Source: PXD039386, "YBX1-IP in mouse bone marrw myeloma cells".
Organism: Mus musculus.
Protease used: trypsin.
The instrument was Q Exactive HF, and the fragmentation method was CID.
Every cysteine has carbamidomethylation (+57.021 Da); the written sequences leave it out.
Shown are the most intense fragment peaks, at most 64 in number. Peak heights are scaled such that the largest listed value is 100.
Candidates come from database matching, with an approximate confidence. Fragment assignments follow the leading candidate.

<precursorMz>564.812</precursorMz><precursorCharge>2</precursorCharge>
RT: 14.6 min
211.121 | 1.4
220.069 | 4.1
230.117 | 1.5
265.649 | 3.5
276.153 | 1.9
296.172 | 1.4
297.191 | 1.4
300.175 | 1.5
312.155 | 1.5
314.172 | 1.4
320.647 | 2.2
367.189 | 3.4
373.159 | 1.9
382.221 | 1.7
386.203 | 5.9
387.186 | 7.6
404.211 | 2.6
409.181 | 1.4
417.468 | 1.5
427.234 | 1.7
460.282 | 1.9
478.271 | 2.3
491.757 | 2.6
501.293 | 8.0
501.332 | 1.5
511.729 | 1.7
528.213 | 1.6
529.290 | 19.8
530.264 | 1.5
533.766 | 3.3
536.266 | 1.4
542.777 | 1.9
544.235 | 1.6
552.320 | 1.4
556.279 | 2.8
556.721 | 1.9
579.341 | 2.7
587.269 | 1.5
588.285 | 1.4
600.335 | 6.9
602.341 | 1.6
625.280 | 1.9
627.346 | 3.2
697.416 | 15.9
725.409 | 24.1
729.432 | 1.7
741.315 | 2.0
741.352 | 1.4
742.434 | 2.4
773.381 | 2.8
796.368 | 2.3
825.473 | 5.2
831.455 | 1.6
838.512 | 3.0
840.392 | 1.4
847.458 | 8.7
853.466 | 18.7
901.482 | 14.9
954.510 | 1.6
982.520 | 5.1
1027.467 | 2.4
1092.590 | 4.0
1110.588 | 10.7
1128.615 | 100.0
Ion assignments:
precursor	1128.62
b7	725.41
b5	529.29
b8	853.47
a7	697.42
y8	901.48
a5	501.29
y3-NH3	387.19
y5	600.34
y3-H2O	386.20
a8	825.47
b9	982.52
y3	404.21
b9++	491.76
y2	276.15
b4	382.22
b8++	427.23
a9	954.51
b2-NH3	211.12
Likeliest peptide: ARPGFPVQEK
Estimated confidence: confident
PTMs: none | Monoisotopic mass: 1127.6087 Da | Matched intensity: 69% | Cleavages seen: 6 of 9 | Protein: Fibulin-2 (Fbln2, P37889) | Taxon: Mus musculus | Measured neutral mass: 1127.609 Da | Specificity: one end was not made by the enzyme | Order not fixed by the main ion series: A1-R2, P3-G4, P6-V7